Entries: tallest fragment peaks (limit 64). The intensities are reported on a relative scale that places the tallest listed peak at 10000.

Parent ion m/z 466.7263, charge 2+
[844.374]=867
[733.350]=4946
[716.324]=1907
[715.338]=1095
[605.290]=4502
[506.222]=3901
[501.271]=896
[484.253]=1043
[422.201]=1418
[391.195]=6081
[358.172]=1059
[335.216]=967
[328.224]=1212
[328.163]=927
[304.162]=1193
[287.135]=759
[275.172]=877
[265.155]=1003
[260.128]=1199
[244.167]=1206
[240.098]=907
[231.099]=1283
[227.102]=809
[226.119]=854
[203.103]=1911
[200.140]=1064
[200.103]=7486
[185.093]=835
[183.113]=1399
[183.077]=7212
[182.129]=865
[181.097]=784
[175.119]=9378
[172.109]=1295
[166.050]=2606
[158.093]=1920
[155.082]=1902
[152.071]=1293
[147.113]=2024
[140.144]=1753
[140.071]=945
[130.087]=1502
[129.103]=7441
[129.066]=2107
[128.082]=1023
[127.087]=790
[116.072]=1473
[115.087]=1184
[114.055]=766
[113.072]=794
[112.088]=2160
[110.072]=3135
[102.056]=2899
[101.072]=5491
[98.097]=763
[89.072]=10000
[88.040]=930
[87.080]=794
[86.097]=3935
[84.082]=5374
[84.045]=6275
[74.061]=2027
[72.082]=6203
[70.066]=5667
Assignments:
- y1, 175.119
- y2, 304.162
- y3, 391.195
- y4, 506.222
- y5, 605.290
- y6, 733.350
- b2, 200.103
- b3, 328.163
- y1-NH3, 158.093
- y2-NH3, 287.135
- y6-H2O, 715.338
- y6-NH3, 716.324
- y6-H2O^2, 358.172
- y7-NH3, 844.374
- y7-H2O^2, 422.201
- b2-NH3, 183.077
- a2, 172.109
- immonium V, 72.082
- immonium E-H2O, 84.045
- immonium D, 88.040
- immonium Q, 101.072
- immonium E, 102.056
- immonium R-NH3, 112.088
Assignment: AQQVDSER [99%]
Mods: none
Molecular formula: C36H61N13O16
Calculated monoisotopic mass: 931.4359 Da
Error: +2.3 ppm
Bonds covered: 6 of 7
Neutral mass: 931.438 Da

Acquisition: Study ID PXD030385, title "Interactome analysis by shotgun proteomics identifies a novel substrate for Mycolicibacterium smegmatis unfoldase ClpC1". Organism(s): Mycolicibacterium smegmatis MC2 155. The sample: strain: MC2155; treatment: anti-FLAG co-immunoprecipitation. Digestion protease: trypsin. The experiment used Q Exactive as its mass spectrometer.